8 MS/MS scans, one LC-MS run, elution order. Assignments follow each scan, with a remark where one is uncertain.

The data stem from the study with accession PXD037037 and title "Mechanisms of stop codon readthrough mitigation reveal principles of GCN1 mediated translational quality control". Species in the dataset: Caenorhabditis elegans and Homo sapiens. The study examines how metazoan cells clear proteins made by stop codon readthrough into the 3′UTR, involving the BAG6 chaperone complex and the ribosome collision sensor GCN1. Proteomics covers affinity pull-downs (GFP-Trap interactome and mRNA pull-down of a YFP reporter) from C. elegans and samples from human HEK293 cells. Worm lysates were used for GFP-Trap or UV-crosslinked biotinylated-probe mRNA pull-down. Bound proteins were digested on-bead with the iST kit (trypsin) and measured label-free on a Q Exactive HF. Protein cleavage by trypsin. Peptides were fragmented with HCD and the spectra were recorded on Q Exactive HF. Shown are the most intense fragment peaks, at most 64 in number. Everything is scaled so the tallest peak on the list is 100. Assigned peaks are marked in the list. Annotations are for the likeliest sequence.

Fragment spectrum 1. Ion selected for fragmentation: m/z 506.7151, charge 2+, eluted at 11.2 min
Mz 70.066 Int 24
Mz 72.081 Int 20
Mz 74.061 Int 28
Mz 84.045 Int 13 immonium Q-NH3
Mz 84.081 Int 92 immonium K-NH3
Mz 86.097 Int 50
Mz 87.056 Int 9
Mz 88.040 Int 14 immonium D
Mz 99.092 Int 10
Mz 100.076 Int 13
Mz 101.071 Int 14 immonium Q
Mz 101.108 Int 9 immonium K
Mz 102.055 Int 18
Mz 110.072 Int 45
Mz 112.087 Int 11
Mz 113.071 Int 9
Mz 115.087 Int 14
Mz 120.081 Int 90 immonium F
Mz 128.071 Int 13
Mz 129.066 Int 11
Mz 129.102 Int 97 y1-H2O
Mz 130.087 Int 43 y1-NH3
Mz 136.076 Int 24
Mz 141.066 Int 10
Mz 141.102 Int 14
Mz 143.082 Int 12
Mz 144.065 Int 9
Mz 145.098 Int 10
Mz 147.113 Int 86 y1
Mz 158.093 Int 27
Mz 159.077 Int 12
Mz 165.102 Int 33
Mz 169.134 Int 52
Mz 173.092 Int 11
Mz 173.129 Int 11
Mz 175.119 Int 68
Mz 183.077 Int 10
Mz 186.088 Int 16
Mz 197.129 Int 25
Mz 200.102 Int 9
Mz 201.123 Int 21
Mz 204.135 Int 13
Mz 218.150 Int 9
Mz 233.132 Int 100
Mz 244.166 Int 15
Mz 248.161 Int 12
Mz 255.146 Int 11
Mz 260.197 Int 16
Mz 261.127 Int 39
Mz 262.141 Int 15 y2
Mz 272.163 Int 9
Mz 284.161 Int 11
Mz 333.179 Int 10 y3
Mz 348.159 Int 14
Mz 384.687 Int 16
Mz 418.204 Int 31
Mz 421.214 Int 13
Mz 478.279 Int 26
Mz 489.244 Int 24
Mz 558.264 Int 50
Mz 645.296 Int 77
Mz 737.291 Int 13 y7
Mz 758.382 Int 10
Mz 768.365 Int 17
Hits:
1. FQSSN[Deamidated]DADK - toss-up

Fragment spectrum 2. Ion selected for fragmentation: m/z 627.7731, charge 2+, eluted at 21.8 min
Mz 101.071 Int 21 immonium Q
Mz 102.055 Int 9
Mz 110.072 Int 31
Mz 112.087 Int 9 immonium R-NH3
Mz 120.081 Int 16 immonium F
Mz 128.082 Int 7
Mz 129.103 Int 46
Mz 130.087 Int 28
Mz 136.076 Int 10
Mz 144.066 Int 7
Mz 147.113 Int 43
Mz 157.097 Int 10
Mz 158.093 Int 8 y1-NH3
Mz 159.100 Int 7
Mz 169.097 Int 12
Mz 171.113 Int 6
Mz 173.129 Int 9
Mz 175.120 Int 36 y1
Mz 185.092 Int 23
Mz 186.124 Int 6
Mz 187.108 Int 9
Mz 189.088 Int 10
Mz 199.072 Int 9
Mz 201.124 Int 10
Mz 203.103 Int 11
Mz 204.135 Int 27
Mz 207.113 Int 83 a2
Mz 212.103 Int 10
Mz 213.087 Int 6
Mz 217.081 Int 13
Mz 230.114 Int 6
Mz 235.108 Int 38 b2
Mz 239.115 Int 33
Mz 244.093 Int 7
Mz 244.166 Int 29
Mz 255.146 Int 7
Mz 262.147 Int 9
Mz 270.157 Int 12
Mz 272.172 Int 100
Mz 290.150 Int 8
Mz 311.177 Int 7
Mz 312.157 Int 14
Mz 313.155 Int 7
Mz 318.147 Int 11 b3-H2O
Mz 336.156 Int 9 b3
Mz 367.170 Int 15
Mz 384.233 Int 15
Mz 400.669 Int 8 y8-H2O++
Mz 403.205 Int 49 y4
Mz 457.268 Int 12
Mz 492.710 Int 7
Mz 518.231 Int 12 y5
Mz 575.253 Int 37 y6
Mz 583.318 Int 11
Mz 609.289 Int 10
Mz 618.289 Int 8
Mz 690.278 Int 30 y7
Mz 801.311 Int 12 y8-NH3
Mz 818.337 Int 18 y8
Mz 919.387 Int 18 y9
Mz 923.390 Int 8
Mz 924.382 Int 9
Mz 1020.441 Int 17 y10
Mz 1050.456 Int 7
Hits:
1. SFTTQDGN[Deamidated]GGNR - very likely
Monoisotopic mass: 1253.5273 Da
Protein: Protein lilliputian (spat-2, A0A1I6CM95)

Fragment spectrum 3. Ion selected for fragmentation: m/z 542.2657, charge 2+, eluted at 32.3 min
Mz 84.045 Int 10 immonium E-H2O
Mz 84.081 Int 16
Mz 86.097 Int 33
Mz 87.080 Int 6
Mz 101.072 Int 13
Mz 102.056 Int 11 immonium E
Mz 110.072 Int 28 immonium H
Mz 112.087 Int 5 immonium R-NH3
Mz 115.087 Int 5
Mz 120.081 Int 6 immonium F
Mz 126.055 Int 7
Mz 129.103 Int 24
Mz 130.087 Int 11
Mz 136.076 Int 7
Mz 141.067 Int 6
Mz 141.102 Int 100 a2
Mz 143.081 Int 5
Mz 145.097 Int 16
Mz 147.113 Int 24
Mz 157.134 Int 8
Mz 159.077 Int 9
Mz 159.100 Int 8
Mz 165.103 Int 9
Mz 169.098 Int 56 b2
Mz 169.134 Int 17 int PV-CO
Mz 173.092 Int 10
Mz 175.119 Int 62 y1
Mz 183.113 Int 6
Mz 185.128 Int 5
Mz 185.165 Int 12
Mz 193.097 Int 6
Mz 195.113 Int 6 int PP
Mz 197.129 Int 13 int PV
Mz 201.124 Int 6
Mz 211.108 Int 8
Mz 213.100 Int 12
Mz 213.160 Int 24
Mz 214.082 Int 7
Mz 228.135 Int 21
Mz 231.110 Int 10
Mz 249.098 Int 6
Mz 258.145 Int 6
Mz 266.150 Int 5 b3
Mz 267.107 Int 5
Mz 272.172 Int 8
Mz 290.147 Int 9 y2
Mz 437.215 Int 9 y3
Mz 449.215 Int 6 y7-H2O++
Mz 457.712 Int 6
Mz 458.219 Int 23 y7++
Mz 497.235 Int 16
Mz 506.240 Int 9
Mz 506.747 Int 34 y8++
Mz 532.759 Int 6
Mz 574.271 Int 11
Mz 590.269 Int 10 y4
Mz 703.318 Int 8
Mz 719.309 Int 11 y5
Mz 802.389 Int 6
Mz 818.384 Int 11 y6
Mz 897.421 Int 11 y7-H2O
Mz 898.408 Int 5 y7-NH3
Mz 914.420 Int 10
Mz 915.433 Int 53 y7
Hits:
1. APPVEH[Oxidation]FDR - toss-up
2. APP[Oxidation]VEHFDR - long shot

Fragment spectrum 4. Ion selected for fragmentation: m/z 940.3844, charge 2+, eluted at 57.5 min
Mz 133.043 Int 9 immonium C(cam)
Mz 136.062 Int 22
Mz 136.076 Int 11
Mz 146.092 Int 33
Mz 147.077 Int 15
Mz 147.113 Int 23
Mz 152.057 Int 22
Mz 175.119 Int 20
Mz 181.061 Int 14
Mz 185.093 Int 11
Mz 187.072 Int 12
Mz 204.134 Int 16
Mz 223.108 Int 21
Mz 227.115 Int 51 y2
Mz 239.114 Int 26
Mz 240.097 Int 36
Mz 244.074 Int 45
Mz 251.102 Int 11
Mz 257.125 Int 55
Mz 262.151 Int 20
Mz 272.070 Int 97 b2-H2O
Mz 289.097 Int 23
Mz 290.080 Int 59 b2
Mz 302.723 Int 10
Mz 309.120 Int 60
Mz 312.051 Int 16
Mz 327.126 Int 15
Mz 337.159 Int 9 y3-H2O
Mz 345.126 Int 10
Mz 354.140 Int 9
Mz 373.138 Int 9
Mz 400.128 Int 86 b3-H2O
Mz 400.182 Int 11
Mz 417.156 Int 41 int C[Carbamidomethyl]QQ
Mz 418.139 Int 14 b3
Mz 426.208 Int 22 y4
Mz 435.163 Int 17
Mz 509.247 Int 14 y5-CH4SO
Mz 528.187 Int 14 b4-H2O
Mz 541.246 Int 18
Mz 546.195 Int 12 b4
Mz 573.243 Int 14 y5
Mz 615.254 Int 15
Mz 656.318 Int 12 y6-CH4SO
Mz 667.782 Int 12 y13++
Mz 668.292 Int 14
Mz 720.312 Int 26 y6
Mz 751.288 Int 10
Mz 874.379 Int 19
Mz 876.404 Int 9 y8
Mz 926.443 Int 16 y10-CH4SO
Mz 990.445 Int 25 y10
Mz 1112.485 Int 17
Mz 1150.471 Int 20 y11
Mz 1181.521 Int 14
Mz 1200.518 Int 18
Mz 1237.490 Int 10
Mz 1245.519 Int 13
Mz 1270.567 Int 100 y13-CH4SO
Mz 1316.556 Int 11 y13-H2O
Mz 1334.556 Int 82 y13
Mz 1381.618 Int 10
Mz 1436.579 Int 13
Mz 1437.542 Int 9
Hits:
1. EC[Carbamidomethyl]QQPSC[Carbamidomethyl]GGGVFM[Oxidation]AQHA - near certain
Monoisotopic mass: 1878.7447 Da
Protein: Ubiquitin-like protein 1-ribosomal protein eS31 fusion protein (rps-27A, P37165)

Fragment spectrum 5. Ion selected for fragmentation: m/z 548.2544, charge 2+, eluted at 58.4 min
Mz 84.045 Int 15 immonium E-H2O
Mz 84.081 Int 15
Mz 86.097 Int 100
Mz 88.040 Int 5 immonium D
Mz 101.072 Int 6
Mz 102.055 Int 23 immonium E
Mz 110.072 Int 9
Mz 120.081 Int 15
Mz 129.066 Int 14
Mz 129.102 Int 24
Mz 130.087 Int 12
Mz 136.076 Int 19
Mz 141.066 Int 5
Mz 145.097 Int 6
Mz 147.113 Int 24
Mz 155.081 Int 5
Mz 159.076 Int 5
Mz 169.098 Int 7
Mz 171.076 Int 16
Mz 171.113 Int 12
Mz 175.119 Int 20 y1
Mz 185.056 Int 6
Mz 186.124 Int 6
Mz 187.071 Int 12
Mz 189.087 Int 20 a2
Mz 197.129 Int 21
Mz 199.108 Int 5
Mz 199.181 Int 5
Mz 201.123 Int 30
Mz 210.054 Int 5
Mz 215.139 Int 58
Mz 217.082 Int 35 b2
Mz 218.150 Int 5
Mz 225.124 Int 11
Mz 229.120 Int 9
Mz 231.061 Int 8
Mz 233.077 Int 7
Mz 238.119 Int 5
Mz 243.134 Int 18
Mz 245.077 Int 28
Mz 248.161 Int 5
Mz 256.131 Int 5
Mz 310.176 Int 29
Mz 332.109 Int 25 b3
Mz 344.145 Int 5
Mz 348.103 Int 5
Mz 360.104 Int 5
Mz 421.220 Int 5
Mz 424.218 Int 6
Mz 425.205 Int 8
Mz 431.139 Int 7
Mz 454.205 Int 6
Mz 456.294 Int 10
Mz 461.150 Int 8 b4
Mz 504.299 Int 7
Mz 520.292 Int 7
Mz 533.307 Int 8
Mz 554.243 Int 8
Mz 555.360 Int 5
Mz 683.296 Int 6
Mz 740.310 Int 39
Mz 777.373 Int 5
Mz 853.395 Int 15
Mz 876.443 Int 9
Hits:
1. TDDEVVVM[Dioxidation]R - long shot

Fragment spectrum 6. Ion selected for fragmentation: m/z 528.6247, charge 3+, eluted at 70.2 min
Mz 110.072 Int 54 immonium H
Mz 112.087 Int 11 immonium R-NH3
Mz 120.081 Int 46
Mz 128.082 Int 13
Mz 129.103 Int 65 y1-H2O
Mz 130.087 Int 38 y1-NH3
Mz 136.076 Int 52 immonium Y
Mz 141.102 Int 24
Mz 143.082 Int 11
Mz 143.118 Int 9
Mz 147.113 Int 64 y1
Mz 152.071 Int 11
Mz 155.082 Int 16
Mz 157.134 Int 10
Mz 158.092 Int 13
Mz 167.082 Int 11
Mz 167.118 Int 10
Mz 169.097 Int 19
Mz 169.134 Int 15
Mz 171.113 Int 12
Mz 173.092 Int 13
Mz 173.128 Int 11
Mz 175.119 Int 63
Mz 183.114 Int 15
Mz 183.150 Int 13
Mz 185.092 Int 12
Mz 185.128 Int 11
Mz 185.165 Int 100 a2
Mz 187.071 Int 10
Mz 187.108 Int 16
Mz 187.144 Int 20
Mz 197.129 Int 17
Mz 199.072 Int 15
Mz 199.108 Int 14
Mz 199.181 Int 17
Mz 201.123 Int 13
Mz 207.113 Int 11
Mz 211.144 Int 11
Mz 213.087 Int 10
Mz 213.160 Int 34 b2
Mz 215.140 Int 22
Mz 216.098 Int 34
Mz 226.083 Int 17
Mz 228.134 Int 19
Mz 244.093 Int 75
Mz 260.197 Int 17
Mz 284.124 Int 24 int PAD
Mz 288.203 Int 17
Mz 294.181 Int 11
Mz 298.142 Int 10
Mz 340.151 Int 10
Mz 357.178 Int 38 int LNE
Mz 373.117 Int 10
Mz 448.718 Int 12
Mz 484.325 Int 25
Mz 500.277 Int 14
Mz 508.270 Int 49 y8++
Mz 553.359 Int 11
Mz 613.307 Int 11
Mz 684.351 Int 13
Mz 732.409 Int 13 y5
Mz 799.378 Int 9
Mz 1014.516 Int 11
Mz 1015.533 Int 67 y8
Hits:
1. VLNELPADYH[Oxidation]LRK - long shot
2. VLNELP[Oxidation]ADYHLRK - long shot

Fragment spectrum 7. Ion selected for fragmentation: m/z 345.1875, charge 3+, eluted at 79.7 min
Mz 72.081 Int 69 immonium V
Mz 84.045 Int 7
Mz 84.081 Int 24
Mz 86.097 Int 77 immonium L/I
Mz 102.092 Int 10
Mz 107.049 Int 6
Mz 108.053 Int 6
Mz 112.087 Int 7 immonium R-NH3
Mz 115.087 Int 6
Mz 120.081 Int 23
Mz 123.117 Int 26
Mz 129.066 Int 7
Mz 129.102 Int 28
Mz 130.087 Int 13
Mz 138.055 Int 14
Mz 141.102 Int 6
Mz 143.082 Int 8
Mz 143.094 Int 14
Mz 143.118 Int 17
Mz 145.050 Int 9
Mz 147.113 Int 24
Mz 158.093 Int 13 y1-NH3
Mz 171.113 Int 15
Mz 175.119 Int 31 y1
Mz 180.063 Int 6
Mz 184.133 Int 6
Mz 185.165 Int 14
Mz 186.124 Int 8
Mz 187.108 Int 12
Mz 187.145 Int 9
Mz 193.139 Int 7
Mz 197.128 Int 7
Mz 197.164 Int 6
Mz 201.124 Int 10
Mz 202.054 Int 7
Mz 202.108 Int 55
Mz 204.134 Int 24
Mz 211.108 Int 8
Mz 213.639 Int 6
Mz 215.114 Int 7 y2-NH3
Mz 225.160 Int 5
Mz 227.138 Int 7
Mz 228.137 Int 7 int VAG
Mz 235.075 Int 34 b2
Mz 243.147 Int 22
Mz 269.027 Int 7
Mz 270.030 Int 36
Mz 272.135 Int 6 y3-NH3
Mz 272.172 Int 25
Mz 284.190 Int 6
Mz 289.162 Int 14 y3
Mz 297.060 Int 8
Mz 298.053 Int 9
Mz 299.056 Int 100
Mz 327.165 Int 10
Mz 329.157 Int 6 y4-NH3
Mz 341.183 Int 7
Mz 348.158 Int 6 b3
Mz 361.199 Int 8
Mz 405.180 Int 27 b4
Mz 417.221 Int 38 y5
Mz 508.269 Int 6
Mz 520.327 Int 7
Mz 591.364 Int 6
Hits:
1. AM[Dioxidation]IGLVAGGGR - very likely
Monoisotopic mass: 1032.5386 Da
Protein: Large ribosomal subunit protein uL2 (rpl-8, Q9XVF7)

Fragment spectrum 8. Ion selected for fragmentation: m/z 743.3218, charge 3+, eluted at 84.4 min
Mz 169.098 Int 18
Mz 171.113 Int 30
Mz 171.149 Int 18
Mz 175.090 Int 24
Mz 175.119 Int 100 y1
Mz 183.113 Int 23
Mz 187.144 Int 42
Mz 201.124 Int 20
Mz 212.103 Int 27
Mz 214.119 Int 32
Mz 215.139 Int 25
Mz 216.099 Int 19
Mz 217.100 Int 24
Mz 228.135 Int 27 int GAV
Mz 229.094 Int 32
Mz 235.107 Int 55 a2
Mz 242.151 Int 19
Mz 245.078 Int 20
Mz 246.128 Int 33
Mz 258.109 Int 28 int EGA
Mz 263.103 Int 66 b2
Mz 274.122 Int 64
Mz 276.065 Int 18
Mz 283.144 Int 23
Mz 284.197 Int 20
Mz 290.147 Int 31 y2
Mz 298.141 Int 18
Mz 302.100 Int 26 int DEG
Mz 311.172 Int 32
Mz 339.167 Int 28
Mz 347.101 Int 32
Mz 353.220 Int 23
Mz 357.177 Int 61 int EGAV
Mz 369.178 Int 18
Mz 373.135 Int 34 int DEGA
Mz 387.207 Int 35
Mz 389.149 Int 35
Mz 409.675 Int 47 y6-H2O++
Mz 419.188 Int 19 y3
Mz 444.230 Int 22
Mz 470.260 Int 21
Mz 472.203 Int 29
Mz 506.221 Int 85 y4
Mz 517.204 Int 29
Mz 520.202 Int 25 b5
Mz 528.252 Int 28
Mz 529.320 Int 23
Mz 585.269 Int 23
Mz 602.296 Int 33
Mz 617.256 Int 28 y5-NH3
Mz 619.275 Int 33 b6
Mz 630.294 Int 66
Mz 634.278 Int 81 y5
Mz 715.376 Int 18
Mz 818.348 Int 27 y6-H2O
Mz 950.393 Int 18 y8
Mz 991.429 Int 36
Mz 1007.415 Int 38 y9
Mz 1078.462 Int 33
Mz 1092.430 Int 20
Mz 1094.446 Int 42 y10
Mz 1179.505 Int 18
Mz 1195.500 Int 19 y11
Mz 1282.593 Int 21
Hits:
1. FDEGAVVNNSTSGGGW[Oxidation]QSEDR - likely